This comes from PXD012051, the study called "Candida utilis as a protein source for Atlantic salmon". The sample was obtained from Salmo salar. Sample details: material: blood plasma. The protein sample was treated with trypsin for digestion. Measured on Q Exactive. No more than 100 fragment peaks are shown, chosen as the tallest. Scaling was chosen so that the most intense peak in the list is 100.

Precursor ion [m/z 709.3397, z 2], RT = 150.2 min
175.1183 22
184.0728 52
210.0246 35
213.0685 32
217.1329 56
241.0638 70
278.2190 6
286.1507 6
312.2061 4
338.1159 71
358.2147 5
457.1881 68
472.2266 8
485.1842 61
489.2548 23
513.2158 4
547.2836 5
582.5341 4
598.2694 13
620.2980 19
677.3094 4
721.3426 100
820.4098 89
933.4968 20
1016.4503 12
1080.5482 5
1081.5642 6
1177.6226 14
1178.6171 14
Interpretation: C[+39.9949]PPFLVTMWQR
ID confidence: medium
Observed mass: 1416.665 Da
Peak identities: y5 = 721.3426, y6 = 820.4098, b3 = 338.1159, b2 = 241.0638, a4 = 457.1881, b4 = 485.1842, a2 = 213.0685, y3 = 489.2548, y1 = 175.1183, y7 = 933.4968, y4 = 620.2980, y9 M+1 = 1178.6171, y9 = 1177.6226, b5 = 598.2694, y3-NH3 = 472.2266, y2-NH3 = 286.1507